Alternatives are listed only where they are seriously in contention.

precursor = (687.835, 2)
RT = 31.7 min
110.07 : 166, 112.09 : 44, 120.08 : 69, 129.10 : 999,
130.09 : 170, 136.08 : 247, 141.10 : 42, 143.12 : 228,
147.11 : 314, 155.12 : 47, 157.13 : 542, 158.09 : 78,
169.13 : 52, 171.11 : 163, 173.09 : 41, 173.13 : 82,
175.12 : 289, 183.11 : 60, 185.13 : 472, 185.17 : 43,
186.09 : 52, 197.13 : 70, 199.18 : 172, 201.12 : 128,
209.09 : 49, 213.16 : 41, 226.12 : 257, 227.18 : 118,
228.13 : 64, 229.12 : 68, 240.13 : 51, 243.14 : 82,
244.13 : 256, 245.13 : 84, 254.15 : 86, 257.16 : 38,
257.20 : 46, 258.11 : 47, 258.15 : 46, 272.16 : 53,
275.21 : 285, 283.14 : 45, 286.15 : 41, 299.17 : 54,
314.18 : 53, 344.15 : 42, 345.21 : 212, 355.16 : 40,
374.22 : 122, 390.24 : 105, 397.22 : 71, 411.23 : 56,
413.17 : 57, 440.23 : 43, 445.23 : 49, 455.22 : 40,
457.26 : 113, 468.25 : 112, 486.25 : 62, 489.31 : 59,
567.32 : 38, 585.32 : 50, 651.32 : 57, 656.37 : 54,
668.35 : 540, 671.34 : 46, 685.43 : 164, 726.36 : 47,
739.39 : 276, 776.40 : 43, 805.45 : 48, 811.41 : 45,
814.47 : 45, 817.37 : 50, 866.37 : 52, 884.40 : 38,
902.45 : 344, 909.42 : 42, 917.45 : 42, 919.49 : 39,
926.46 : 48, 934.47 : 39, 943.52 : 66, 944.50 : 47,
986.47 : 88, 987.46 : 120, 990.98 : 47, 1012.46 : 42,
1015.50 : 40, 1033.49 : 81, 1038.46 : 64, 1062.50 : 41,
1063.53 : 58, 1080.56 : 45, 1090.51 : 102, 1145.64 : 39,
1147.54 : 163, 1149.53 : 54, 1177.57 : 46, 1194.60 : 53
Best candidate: GGIGGMYAPNPANR
Est. probability: 99%
PTMs: none
Matched intensity: 23%
Bonds covered: 8 of 13
Measured neutral mass: 1373.655 Da
Order taken from the database: G1-I3, P9-N10, P11-N13
Interpreted peaks:
175.12: y1
457.26: y4
668.35: y6
739.39: y7
902.45: y8
1033.49: y9
1090.51: y10
1147.54: y11
228.13: b3
158.09: y1-NH3
440.23: y4-NH3
651.32: y6-NH3
283.14: int(APN)
112.09: R-NH3 immonium
136.08: Y immonium

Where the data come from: Peptides were generated by digestion with trypsin. Precursors were fragmented using HCD.